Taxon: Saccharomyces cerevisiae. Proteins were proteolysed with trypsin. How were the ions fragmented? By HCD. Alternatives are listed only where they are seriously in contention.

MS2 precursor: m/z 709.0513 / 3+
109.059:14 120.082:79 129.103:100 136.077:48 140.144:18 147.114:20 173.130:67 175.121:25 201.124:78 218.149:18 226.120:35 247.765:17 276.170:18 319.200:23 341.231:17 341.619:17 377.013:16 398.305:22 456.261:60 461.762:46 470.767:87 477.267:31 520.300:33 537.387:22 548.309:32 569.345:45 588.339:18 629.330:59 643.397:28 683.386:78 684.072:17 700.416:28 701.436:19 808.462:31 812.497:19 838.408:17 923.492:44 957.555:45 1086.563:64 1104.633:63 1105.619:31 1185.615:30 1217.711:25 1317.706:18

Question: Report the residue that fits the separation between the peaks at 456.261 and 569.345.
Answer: Measured gap 113.084 versus residue mass 113.084: a match to leucine or isoleucine (L/I).

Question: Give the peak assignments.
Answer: y1-H2O = 129.103, b8^2 = 470.767, immonium F = 120.082, b6 = 683.386, y2-NH3 = 201.124, y10 = 1086.563, b4 = 456.261, immonium Y = 136.077, b8-H2O^2 = 461.762, b5 = 569.345, y9 = 923.492, b9^2 = 520.300, y6 = 548.309, y5 = 477.267, y8 = 808.462, y11 = 1185.615, y3 = 319.200, y1 = 147.114, b5-H2O^2 = 276.170, b11 = 1317.706, y2 = 218.149, b3 = 341.231

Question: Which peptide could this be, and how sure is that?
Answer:
1. RAIDLNKEVYDFLASATAK | almost certain

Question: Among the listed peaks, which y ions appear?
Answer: y1, y2, y3, y5, y6, y8, y9, y10 and y11.

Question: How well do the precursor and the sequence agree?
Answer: Using the theoretical m/z of 709.0478, one obtains an error of +5.0 ppm.

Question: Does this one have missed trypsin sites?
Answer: Total missed: 2 (after R1 and K7).